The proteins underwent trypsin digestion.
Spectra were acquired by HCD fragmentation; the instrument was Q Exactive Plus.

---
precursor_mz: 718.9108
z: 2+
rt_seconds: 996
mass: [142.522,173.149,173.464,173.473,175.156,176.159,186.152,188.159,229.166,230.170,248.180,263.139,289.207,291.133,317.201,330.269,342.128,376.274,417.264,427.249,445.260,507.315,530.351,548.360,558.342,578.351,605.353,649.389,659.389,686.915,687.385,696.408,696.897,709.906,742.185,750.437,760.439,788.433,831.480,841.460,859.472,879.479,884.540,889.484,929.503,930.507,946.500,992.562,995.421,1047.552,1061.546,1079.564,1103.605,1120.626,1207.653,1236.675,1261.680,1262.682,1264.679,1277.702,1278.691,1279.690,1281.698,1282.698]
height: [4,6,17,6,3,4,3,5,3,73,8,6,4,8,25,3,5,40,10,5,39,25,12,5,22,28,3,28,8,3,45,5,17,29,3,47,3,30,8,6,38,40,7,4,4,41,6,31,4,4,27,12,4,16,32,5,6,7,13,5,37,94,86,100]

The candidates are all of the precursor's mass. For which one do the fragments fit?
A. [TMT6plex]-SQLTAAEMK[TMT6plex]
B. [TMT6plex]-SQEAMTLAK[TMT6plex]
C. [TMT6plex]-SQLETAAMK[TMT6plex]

Choose C, [TMT6plex]-SQLETAAMK[TMT6plex].

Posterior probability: 99%
Annotation: 230.170 intact tag, 289.207 a1+, 317.201 b1+, 376.274 y1+, 417.264 a2+, 427.249 b2-H2O+, 445.260 b2+, 507.315 y2+, 530.351 a3+, 558.342 b3+, 578.351 y3+, 649.389 y4+, 659.389 a4+, 687.385 b4+, 709.906 p-H2O++, 750.437 y5+, 760.439 a5+, 788.433 b5+, 831.480 a6+, 841.460 b6-H2O+, 859.472 b6+, 879.479 y6+, 930.507 b7+, 992.562 y7+, 1061.546 b8+, 1120.626 y8+